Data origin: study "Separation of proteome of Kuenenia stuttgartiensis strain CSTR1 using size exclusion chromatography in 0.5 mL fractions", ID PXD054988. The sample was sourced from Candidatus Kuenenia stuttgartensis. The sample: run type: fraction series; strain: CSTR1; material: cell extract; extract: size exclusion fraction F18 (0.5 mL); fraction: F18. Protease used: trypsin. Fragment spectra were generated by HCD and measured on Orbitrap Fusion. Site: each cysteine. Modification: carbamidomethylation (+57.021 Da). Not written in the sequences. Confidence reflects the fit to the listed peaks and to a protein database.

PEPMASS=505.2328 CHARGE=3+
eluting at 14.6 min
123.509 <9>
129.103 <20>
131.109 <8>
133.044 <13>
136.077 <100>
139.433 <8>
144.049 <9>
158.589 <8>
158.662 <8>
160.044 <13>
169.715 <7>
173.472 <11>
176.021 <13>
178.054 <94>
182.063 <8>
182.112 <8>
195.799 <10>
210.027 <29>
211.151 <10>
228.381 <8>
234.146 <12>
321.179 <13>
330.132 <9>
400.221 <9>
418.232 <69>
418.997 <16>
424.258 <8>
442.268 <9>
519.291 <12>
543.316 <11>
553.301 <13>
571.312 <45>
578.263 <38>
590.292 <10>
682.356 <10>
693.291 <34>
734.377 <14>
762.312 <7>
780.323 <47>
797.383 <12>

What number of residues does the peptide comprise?
Number of residues: 13.

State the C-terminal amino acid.
The residue is lysine (K).

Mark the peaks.
mz,ion
234.146,y2 +SK
321.179,y3 +S
418.232,y4 +P
578.263,y5 +C
693.291,y6 +D
780.323,y7 +S
442.268,b4
571.312,b5 +E
734.377,b6 +Y
129.103,y1-H2O
400.221,y4-H2O
762.312,y7-H2O
424.258,b4-H2O
553.301,b5-H2O
543.316,a5
330.132,internal-AEE
133.044,imm(C(cam))
136.077,imm(Y)

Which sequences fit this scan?
KLAEEYSDCPSSK
Conf.: confident